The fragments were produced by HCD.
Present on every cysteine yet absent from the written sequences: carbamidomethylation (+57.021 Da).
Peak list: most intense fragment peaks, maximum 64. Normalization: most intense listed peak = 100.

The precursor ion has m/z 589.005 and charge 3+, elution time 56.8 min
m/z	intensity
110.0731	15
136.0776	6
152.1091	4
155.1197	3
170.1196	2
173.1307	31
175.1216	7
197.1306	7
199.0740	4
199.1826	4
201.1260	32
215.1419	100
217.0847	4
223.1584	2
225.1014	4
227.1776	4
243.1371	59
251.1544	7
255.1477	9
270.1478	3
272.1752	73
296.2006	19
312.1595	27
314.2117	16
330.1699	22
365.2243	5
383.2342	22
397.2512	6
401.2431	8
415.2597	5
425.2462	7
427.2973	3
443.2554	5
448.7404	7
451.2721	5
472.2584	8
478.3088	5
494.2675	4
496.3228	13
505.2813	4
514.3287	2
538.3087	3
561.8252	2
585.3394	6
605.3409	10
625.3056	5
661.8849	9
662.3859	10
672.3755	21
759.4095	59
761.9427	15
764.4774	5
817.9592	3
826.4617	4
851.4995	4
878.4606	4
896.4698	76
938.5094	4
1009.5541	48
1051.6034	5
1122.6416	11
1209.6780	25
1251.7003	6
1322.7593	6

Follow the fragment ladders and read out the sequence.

The precursor sits at m/z 589.005 with charge 3+, so the neutral mass is 1763.993 Da.

y ions read from the C-terminal end; the starting point is water plus a proton (19.018):
y1 175.1216: +156.1038 = R
y2 272.1752: +97.0536 = P
y4 472.2584: +200.0832 = a gap that fits A + E (order open)
y5 585.3394: +113.0810 = L/I
y6 672.3755: +87.0361 = S
y7 759.4095: +87.0340 = S
y8 896.4698: +137.0603 = H
y9 1009.5541: +113.0843 = L/I
y10 1122.6416: +113.0875 = L/I
y11 1209.6780: +87.0364 = S
y12 1322.7593: +113.0813 = L/I
The whole peptide (MH+) lies 442.24 above the last y ion, matching an unassigned stretch

b ladder from the N-terminus, baseline proton = 1.007:
b2 243.1371: +242.1298 = a gap that fits E + L/I, or K + N (order open)
b3 330.1699: +87.0328 = S
b4 443.2554: +113.0855 = L/I

These steps get as far as <242.1298>SLLSLLHSSL<200.0832>PR, leaving the gaps open. Read L as L or I.

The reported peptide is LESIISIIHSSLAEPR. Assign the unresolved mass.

242.1298 = LE (calculated 242.127)
200.0832 = AE (calculated 200.080)
Peptide mass: 1763.978 Da (calculated).

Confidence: 99%
What each peak is: 175.1216 -> y1, 272.1752 -> y2, 472.2584 -> y4, 585.3394 -> y5, 672.3755 -> y6, 759.4095 -> y7, 896.4698 -> y8, 448.7404 -> y8++, 1009.5541 -> y9, 505.2813 -> y9++, 1122.6416 -> y10, 561.8252 -> y10++, 1209.6780 -> y11, 605.3409 -> y11++, 1322.7593 -> y12, 661.8849 -> y12++, 761.9427 -> y14++, 826.4617 -> y15++, 243.1371 -> b2, 330.1699 -> b3, 443.2554 -> b4, 255.1477 -> y2-NH3, 878.4606 -> y8-H2O, 817.9592 -> y15-NH3++, 312.1595 -> b3-H2O, 425.2462 -> b4-H2O, 215.1419 -> a2, 415.2597 -> a4, 173.1307 -> internal SI-CO, 199.0740 -> internal ES-H2O, 199.1826 -> internal II-CO, 201.1260 -> internal SI, 217.0847 -> internal ES, 223.1584 -> internal IH-CO, 225.1014 -> internal HS, 227.1776 -> internal II, 251.1544 -> internal IH, 296.2006 -> internal SII-H2O, 314.2117 -> internal SII, 401.2431 -> internal SIIS, 427.2973 -> internal IISI, 451.2721 -> internal SIIH, 110.0731 -> H immonium, 662.3859 -> y12++ isotope